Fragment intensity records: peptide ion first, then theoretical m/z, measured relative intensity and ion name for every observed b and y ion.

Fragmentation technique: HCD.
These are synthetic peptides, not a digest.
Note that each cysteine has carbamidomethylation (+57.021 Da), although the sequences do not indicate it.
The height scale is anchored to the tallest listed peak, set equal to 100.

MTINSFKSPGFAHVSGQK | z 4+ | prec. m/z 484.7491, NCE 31
147.1128: 100 "y1"
233.0954: 25 "b2"
275.1714: 11 "y2"
328.1797: 21 "y6++"
419.2249: 57 "y4"
492.9247: 17 "y14+++"
514.2696: 73 "y10++"
518.2933: 51 "y5"
530.9390: 71 "y15+++"
557.7856: 75 "y11++"
568.6337: 66 "y16+++"
597.2945: 14 "b17+++"
602.3162: 98 "y17+++"
621.8331: 48 "y12++"
655.3522: 52 "y6"
695.3673: 29 "y13++"
726.3893: 25 "y7"
738.8834: 25 "y14++"
795.9048: 73 "y15++"
1027.5320: 52 "y10"
1114.5640: 31 "y11"

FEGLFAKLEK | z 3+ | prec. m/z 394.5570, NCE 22
147.1128: 7 "y1"
259.1708: 1 "y4++"
276.1554: 1 "y2"
277.1183: 18 "b2"
294.6894: 1 "y5++"
334.1397: 2 "b3"
368.2236: 13 "y6++"
389.2395: 4 "y3"
424.7657: 4 "y7++"
447.2238: 1 "b4"
453.2764: 100 "y8++"
517.3344: 4 "y4"
517.7977: 54 "y9++"
588.3715: 9 "y5"
594.2922: 1 "b5"
665.3293: 1 "b6"
735.4399: 11 "y6"
793.4243: 1 "b7"
848.5240: 1 "y7"
906.5084: 1 "b8"

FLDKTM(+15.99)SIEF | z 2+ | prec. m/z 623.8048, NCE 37
166.0863: 100 "y1"
261.1598: 29 "b2"
295.1288: 6 "y2"
376.1867: 13 "b3"
420.2020: 3 "b7++"
504.2816: 11 "b4"
605.3293: 17 "b5"
752.3647: 12 "b6"
839.3968: 26 "b7"
952.4808: 5 "b8"
986.4500: 5 "y8"

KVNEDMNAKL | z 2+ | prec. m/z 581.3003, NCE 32
132.1019: 8 "y1"
228.1707: 20 "b2"
260.1969: 70 "y2"
293.6452: 2 "b5++"
331.2340: 17 "y3"
342.2136: 9 "b3"
359.1654: 1 "b6++"
416.1869: 4 "b7++"
445.2769: 14 "y4"
451.7055: 3 "b8++"
471.2562: 12 "b4"
515.7529: 4 "b9++"
576.3174: 23 "y5"
586.2831: 42 "b5"
691.3444: 18 "y6"
717.3236: 36 "b6"
820.3869: 13 "y7"
831.3665: 52 "b7"
902.4036: 100 "b8"
934.4299: 93 "y8"
1030.4987: 6 "b9"
1033.4983: 41 "y9"

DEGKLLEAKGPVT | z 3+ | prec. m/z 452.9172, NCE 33
120.0655: 100 "y1"
219.1339: 5 "y2"
245.0768: 33 "b2"
272.1423: 1 "b5++"
302.0983: 4 "b3"
316.1867: 4 "y3"
373.2082: 9 "y4"
430.1932: 12 "b4"
464.2791: 1 "y9++"
492.7717: 1 "b9++"
501.3031: 12 "y5"
521.2824: 8 "b10++"
528.3266: 2 "y10++"
543.2773: 27 "b5"
556.8373: 12 "y11++"
569.8088: 6 "b11++"
572.3402: 21 "y6"
619.3430: 2 "b12++"
656.3614: 13 "b6"
701.3828: 16 "y7"
785.4039: 6 "b7"
814.4669: 10 "y8"
856.4411: 5 "b8"
927.5510: 7 "y9"
984.5360: 2 "b9"
1041.5575: 2 "b10"

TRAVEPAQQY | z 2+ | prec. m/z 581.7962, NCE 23
182.0812: 14 "y1"
258.1561: 4 "b2"
310.1397: 42 "y2"
327.6821: 8 "b6++"
363.2007: 8 "b7++"
427.2299: 40 "b8++"
428.2616: 19 "b4"
438.1983: 8 "y3"
491.2592: 66 "b9++"
557.3042: 90 "b5"
606.2882: 48 "y5"
654.3569: 4 "b6"
725.3940: 53 "b7"
735.3308: 8 "y6"
853.4526: 100 "b8"
905.4363: 2 "y8"
981.5112: 17 "b9"